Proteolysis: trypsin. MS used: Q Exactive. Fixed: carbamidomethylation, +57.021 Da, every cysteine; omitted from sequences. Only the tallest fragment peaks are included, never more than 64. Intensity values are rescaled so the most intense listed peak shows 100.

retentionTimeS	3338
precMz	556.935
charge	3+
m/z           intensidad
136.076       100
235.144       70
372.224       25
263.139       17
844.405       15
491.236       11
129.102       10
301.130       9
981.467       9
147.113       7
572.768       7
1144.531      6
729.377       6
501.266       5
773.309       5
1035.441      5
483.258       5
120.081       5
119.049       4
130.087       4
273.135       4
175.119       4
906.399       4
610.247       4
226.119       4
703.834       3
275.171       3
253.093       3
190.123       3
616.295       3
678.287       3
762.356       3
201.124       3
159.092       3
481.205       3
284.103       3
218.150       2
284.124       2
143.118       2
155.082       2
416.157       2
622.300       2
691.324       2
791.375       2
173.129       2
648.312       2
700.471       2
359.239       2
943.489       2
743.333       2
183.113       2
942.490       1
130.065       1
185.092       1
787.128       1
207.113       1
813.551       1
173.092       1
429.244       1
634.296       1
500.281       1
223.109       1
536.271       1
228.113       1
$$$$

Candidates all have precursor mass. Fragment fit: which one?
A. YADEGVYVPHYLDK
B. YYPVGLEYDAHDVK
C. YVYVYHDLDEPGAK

Best fit: C

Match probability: 99%
Fragment assignments: 129.102 y1-H2O | 130.087 y1-NH3 | 136.076 imm Y | 147.113 y1 | 155.082 int PG | 201.124 y2-NH3 | 218.150 y2 | 226.119 int PGA | 235.144 a2 | 253.093 int HD | 263.139 b2 | 273.135 int YH-CO | 275.171 y3 | 284.124 int EPG | 301.130 int YH | 372.224 y4 | 416.157 int YHD | 481.205 int HDLD | 483.258 y5-H2O | 491.236 y9^2 | 501.266 y5 | 572.768 y10^2 | 616.295 y6 | 622.300 y11^2 | 703.834 y12^2 | 729.377 y7 | 844.405 y8 | 981.467 y9 | 1144.531 y10